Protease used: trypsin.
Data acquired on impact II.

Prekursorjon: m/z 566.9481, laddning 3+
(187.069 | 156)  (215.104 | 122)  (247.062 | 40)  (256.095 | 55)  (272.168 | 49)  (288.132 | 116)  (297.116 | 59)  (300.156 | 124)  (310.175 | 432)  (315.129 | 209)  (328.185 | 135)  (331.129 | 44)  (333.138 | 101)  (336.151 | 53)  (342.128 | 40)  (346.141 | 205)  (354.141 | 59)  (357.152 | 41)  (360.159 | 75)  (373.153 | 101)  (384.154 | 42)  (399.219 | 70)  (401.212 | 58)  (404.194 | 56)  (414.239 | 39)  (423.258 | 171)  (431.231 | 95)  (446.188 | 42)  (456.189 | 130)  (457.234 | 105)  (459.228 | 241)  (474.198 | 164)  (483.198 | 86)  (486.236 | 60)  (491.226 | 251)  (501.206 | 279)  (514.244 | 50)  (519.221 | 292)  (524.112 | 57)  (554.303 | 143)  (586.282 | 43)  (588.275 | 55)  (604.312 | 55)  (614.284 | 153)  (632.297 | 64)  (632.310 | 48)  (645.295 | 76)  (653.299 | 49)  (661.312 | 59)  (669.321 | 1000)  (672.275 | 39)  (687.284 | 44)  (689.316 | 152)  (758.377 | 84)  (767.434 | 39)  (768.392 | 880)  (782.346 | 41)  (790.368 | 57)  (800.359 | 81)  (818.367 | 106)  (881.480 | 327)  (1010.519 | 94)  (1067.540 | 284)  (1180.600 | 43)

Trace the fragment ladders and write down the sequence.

From precursor m/z 566.9481 and charge 3+, the neutral mass comes to 1697.822 Da.

y ladder from the C-terminus, baseline water + proton = 19.018:
y2 310.175: +291.157 = a gap that could be K + Y
y3 423.258: +113.083 = L/I
y4 554.303: +131.045 = M
y5 669.321: +115.018 = D
y6 768.392: +99.071 = V
y7 881.480: +113.088 = L/I
y8 1010.519: +129.039 = E
y9 1067.540: +57.021 = G
MH+ exceeds the last y ion by 631.29, corresponding to a gap, not read here

The b ladder begins at 1.007 (a proton) and is read from the N-terminus:
b? 333.138: +332.131 = a gap, not read here
b? 519.221: +186.083 = W
b? 632.310: +113.089 = L/I
b? 689.316: +57.006 = G
b? 818.367: +129.051 = E

Putting the steps together: [332.131]WLGELVDML[291.157]. This is not a full sequence. Any L could be I.

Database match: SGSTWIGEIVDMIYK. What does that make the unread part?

- SGST: calculated 332.133, observed 332.131
- YK: calculated 291.158, observed 291.157
Calculated mass 1697.833 Da; observed 1697.822 Da.

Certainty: 0.99
Fragment assignments:
* 187.07 = int. GE
* 288.13 = int. TW
* 300.16 = int. IGE
* 310.18 = y(2)
* 315.13 = b(4)-H2O
* 328.19 = int. IVD
* 333.14 = b(4)
* 346.14 = int. VDM
* 360.16 = int. DMI
* 423.26 = y(3)
* 459.23 = int. IVDM
* 486.24 = int. WIGE
* 491.23 = a(5)
* 501.21 = b(5)-H2O
* 519.22 = b(5)
* 554.30 = y(4)
* 614.28 = b(6)-H2O
* 632.31 = b(6)
* 669.32 = y(5)
* 689.32 = b(7)
* 768.39 = y(6)
* 790.37 = a(8)
* 800.36 = b(8)-H2O
* 818.37 = b(8)
* 881.48 = y(7)
* 1010.52 = y(8)
* 1067.54 = y(9)